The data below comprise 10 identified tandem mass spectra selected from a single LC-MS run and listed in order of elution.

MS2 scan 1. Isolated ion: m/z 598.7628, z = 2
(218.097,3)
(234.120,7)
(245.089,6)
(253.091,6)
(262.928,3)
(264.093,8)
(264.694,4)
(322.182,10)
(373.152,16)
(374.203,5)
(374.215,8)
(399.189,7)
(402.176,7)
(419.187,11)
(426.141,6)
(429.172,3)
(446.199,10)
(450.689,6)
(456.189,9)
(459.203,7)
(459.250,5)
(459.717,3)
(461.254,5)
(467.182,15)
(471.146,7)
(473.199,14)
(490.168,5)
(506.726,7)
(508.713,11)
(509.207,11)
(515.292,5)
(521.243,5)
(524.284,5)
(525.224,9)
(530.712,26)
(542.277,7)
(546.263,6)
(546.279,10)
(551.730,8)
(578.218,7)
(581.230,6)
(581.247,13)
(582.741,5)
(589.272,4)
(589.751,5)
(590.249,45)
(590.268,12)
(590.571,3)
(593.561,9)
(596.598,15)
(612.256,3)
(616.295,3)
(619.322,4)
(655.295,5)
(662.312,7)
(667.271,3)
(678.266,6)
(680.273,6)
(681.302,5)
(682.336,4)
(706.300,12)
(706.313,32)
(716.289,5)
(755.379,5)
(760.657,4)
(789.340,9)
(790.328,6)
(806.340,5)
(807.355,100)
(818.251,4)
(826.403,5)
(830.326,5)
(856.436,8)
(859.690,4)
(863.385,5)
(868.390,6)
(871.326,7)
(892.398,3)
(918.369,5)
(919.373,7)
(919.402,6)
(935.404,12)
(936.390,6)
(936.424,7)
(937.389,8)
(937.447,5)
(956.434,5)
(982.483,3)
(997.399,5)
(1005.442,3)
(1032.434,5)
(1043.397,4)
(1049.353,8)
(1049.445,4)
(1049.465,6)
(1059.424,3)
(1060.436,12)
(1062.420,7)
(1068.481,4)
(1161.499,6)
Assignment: FNQTC(+57.02)SHFR (0.99)
Identified fragments:
322.18  y2
459.25  y3
546.28  y4
706.31  y5
807.36  y6
935.40  y7
1049.47  y8
525.22  y8²⁺
789.34  y6-H2O
790.33  y6-NH3
459.20  y7-H2O²⁺
1032.43  y8-NH3
245.09  b2-NH3
373.15  b3-NH3
429.17  b7-H2O²⁺
234.12  a2
589.75  precursor-H2O²⁺
590.25  precursor-NH3²⁺

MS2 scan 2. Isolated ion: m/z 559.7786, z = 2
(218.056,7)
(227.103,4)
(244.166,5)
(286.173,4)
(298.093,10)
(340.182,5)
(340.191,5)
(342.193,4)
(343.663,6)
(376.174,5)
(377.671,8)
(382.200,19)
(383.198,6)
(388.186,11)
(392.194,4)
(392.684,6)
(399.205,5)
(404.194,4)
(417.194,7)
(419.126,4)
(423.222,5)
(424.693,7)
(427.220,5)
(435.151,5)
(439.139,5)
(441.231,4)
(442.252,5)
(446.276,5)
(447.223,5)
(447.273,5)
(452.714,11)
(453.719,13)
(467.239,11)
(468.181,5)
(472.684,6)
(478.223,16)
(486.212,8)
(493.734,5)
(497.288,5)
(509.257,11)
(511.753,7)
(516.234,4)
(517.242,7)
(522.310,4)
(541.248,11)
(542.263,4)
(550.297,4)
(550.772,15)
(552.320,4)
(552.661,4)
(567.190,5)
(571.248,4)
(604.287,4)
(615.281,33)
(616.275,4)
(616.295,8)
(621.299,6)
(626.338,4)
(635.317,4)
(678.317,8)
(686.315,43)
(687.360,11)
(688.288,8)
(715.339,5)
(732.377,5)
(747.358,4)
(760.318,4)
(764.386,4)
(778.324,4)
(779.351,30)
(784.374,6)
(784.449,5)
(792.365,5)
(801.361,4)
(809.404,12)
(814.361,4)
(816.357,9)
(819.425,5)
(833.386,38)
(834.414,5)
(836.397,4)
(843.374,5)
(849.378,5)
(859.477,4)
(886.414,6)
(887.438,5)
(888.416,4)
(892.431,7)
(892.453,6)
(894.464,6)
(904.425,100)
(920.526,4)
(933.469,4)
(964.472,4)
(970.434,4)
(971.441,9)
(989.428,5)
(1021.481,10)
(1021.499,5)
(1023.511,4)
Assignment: TIAFAHDSTR (0.99)
Identified fragments:
478.22  y4
615.28  y5
686.32  y6
343.66  y6²⁺
833.39  y7
417.19  y7²⁺
904.43  y8
452.71  y8²⁺
509.26  y9²⁺
286.17  b3
816.36  y7-NH3
886.41  y8-H2O
550.77  precursor-H2O²⁺

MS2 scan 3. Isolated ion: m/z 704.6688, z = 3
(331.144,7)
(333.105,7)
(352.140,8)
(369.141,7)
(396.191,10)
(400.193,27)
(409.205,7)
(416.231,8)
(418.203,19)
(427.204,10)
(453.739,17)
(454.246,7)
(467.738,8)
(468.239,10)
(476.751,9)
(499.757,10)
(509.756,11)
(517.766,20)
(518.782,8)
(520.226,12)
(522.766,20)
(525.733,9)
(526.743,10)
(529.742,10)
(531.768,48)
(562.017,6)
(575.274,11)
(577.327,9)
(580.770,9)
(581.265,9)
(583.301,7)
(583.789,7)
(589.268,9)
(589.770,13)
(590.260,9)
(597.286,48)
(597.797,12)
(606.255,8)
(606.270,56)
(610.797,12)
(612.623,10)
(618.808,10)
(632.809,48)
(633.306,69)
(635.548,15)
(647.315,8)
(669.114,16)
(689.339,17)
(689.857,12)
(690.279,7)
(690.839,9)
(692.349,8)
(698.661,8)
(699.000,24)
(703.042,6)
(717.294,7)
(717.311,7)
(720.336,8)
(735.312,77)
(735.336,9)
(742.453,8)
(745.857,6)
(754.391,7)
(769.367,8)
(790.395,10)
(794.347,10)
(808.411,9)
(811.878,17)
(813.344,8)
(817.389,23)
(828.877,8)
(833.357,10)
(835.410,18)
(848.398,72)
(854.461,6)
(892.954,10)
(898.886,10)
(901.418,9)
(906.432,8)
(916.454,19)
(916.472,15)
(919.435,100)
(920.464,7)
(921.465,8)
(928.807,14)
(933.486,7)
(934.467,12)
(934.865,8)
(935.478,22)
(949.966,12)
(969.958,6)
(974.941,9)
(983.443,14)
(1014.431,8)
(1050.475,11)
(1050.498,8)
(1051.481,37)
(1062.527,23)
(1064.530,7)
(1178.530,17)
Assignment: TLSHHASTVQMALEDSEQK (0.99)
Identified fragments:
606.27  y5
735.31  y6
848.40  y7
919.44  y8
1050.48  y9
525.73  y9²⁺
1178.53  y10
589.77  y10²⁺
647.32  b6
835.41  b8
418.20  b8²⁺
934.47  b9
467.74  b9²⁺
1062.53  b10
531.77  b10²⁺
597.29  b11²⁺
632.81  b12²⁺
689.34  b13²⁺
983.44  b18²⁺
717.31  y6-H2O
901.42  y8-H2O
580.77  y10-H2O²⁺
581.27  y10-NH3²⁺
828.88  y15-NH3²⁺
817.39  b8-H2O
409.21  b8-H2O²⁺
916.47  b9-H2O
522.77  b10-H2O²⁺
974.94  b18-NH3²⁺
698.66  precursor-H2O³⁺
699.00  precursor-NH3³⁺
331.14  int(QMA)
633.31  b12²⁺+i

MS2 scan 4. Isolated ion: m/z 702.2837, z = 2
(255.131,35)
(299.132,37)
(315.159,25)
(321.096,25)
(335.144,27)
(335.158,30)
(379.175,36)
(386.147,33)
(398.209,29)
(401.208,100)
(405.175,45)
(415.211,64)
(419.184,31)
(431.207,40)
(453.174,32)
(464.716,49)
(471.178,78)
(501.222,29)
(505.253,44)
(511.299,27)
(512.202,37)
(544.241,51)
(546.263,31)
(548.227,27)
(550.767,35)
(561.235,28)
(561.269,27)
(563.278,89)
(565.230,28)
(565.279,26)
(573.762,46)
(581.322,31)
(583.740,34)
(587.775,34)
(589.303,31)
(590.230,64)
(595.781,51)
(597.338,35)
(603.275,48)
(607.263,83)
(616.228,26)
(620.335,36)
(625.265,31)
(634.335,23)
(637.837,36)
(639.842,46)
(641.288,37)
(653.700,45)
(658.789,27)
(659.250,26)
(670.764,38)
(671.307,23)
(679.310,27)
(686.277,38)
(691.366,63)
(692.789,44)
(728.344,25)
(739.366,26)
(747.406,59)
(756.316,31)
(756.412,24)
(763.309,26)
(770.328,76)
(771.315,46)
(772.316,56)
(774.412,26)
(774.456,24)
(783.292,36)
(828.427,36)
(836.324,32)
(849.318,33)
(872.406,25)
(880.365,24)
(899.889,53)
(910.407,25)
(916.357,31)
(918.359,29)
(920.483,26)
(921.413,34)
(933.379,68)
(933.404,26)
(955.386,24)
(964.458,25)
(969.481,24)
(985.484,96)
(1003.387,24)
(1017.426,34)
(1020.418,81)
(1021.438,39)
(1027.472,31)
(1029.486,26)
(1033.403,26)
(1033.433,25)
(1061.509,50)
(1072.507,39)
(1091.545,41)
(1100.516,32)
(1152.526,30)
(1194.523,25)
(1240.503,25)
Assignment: YGYSYYNSAC(+57.02)R (0.99)
Identified fragments:
335.14  y2
607.26  y5
770.33  y6
933.38  y7
1020.42  y8
1240.50  y10
590.23  y5-NH3
916.36  y7-NH3
1003.39  y8-NH3
583.74  y9-NH3²⁺
453.17  b4-H2O
616.23  b5-H2O

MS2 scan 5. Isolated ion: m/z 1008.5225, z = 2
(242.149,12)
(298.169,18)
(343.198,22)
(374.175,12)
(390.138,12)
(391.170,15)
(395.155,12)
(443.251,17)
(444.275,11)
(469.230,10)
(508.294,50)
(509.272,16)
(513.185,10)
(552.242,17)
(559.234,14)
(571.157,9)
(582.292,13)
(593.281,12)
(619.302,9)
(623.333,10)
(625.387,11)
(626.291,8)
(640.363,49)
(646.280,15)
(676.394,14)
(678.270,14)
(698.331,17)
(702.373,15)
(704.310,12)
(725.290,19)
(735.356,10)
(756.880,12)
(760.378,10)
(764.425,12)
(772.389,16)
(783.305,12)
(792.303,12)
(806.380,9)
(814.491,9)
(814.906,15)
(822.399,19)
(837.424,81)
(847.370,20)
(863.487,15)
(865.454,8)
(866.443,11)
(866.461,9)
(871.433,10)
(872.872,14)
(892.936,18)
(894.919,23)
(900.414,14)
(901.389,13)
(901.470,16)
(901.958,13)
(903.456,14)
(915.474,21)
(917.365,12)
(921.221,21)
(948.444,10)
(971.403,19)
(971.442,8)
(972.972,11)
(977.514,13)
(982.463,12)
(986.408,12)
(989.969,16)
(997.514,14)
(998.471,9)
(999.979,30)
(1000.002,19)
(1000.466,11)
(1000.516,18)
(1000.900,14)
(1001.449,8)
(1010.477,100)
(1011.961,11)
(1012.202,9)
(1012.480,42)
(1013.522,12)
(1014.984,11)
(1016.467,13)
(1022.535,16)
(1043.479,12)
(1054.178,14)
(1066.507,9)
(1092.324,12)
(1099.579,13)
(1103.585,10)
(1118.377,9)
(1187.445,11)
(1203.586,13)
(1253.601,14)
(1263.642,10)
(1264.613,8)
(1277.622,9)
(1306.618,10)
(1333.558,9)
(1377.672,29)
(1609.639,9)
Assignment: TLQPSLPEEGVELDPHVR (0.90)
Identified fragments:
508.29  y4
623.33  y5
865.45  y7
837.42  y15²⁺
901.47  y16²⁺
343.20  b3
640.36  b6
866.46  b8
892.94  y16-NH3²⁺
509.27  b5-H2O
1000.00  precursor-NH3²⁺

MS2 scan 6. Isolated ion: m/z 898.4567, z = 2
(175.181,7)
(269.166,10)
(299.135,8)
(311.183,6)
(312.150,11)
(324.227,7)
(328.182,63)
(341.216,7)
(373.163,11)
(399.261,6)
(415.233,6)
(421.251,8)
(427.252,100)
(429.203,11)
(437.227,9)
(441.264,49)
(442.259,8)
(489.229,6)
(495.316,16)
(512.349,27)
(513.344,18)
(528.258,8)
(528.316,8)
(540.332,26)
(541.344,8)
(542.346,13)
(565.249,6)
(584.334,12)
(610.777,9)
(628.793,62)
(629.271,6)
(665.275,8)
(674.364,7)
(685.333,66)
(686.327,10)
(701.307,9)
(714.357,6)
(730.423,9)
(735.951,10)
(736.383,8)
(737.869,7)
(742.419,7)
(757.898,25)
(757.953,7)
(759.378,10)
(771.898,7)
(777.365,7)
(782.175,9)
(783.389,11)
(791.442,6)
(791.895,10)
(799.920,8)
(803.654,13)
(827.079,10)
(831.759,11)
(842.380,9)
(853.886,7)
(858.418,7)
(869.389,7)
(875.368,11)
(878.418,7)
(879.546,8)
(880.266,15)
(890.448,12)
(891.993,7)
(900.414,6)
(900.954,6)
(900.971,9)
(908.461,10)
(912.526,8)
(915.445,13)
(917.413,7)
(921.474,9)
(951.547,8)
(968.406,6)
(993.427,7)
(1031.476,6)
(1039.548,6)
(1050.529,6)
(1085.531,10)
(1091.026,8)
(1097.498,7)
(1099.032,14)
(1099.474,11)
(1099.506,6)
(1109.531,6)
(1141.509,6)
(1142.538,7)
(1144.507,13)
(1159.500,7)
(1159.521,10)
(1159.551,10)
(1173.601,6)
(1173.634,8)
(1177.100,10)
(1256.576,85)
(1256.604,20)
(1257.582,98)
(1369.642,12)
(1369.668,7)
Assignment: VDLVLPEDTTEYFVR (0.90)
Identified fragments:
421.25  y3
915.45  y7
1159.52  y9
1256.58  y10
628.79  y10²⁺
1369.67  y11
685.33  y11²⁺
328.18  b3
427.25  b4
540.33  b5
1141.51  y9-H2O
441.26  int(DLVL)
1257.58  y10+i

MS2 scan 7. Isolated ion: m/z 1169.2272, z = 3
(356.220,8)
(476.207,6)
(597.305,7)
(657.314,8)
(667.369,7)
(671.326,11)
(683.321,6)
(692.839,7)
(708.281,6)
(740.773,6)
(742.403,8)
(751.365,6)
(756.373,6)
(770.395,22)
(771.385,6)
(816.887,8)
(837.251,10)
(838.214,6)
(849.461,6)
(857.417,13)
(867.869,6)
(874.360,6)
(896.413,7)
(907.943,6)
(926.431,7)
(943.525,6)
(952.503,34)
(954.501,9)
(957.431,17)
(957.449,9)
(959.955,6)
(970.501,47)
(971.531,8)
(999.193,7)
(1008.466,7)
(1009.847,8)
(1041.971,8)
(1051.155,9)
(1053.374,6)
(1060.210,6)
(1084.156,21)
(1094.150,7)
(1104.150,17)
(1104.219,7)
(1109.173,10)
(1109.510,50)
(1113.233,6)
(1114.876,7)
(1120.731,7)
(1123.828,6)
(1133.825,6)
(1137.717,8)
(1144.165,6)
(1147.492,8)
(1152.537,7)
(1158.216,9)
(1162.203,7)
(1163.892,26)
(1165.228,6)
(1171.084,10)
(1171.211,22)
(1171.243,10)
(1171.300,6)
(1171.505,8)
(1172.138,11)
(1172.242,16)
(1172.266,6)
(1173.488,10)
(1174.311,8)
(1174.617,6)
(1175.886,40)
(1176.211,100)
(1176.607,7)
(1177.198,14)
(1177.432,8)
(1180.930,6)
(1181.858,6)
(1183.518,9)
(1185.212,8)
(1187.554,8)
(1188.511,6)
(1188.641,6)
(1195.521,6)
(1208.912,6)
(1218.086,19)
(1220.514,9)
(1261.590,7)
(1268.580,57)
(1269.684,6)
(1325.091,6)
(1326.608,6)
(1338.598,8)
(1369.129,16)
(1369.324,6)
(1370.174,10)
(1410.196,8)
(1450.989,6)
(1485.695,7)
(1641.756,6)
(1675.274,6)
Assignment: LLEEEGVSLPDLEPAPLDSLC(+57.02)SGASAEEPTSHR (0.90)
Identified fragments:
597.31  y5
926.43  y8
957.43  y18²⁺
1268.58  y24²⁺
356.22  b3
671.33  b6
770.40  b7
857.42  b8
970.50  b9
952.50  b9-H2O

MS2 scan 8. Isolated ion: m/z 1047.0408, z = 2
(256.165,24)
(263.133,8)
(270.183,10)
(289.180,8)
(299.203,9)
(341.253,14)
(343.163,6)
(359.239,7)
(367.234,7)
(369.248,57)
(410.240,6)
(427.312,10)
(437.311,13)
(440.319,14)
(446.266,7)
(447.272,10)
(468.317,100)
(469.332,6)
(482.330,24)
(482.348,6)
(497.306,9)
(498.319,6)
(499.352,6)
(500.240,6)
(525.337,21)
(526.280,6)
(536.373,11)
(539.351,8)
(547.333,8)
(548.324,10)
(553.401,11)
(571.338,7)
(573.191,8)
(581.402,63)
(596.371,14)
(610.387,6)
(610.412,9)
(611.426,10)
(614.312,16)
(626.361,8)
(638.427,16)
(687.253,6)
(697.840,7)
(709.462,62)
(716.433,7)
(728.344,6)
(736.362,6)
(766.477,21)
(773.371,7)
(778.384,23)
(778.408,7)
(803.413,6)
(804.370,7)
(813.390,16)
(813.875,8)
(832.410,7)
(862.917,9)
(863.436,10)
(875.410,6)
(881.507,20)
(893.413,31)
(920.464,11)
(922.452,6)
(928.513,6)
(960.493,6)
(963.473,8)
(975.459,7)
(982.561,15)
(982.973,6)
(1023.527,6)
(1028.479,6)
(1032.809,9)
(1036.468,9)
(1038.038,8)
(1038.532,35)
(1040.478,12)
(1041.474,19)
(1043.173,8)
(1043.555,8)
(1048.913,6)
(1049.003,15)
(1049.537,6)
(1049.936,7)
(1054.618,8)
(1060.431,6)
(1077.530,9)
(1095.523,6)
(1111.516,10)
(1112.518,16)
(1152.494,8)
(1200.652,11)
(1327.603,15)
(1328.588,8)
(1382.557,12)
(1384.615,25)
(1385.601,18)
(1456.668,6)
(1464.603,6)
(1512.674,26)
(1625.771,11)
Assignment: GVVIVLGAGDTAFDC(+57.02)ATSALR (0.99)
Identified fragments:
359.24  y3
446.27  y4
778.38  y7
893.41  y8
1040.48  y9
1111.52  y10
1327.60  y12
1384.62  y13
728.34  y14²⁺
1512.67  y15
1625.77  y16
813.39  y16²⁺
862.92  y17²⁺
256.17  b3
369.25  b4
468.32  b5
581.40  b6
638.43  b7
709.46  b8
766.48  b9
881.51  b10
982.56  b11
1200.65  b13
875.41  y8-H2O
804.37  y16-H2O²⁺
960.49  y19-NH3²⁺
341.25  a4
1038.04  precursor-H2O²⁺
1038.53  precursor-NH3²⁺
270.18  int(VLG)

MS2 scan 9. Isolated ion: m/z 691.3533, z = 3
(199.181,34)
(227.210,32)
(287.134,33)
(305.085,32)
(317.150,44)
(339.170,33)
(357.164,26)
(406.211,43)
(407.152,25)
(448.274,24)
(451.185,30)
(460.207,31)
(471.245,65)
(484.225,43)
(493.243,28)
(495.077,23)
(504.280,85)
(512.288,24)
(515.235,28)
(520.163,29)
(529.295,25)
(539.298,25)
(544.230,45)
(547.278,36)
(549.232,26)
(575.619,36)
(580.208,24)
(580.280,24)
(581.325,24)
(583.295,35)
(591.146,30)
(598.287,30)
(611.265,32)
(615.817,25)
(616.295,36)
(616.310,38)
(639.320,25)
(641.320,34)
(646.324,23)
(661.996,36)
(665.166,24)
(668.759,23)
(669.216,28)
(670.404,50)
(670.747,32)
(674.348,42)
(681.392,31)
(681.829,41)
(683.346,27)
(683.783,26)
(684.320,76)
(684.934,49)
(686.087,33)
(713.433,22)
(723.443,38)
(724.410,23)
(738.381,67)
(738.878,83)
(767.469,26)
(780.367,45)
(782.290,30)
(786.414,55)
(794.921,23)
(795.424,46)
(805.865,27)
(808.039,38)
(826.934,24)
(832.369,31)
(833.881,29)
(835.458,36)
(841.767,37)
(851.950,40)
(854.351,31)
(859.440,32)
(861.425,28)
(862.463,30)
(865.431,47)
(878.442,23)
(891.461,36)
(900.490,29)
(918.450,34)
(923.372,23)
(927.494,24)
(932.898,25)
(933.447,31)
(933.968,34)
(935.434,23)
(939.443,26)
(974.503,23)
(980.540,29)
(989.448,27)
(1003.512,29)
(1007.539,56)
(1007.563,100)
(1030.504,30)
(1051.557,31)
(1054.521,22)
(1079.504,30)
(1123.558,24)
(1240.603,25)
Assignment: (-17.03)-QMLQLLMNHLANVANNHK (0.90)
Identified fragments:
583.30  y5
980.54  y9
616.31  y11²⁺
681.83  y12²⁺
738.38  y13²⁺
794.92  y14²⁺
484.23  b4
786.41  y14-NH3²⁺
580.28  b5-NH3
738.88  y13²⁺+i

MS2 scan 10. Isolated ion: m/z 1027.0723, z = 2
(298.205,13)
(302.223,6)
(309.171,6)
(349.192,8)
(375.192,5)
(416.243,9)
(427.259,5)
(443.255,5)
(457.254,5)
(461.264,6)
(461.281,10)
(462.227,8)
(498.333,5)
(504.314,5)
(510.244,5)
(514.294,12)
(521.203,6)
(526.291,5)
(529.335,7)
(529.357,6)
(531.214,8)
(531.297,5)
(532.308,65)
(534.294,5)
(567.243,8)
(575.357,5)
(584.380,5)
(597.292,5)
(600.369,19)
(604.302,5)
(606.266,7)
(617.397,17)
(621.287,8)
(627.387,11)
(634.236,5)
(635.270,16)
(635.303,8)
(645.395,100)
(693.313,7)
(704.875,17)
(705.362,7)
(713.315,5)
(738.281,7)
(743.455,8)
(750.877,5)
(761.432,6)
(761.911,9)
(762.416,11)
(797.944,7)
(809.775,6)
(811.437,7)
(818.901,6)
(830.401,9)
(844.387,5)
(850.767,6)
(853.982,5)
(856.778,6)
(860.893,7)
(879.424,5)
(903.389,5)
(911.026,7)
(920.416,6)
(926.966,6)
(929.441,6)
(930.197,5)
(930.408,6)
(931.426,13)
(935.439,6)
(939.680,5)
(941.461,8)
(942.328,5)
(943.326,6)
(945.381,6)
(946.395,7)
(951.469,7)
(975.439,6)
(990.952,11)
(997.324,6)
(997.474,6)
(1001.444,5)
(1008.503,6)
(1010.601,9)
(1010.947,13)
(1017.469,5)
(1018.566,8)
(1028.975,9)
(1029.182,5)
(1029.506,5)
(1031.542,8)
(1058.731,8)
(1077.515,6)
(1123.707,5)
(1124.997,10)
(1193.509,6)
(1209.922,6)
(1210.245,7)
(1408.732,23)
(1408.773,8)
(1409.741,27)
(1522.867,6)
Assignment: SFLLALPAPLVTPEASAEAR (0.90)
Identified fragments:
375.19  y3
604.30  y6
830.40  y8
1408.73  y14
704.88  y14²⁺
761.43  y15²⁺
461.28  b4
532.31  b5
645.40  b6
514.29  b5-H2O
627.39  b6-H2O
504.31  a5
617.40  a6
1018.57  precursor-NH3²⁺
1409.74  y14+i

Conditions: This one is from Homo sapiens. Tissue ground under liquid nitrogen, lysed, TCA precipitated, trypsin digested; phosphopeptides enriched by IMAC; nanoElute reversed-phase gradient, timsTOF Pro in PASEF mode. The protease used was trypsin.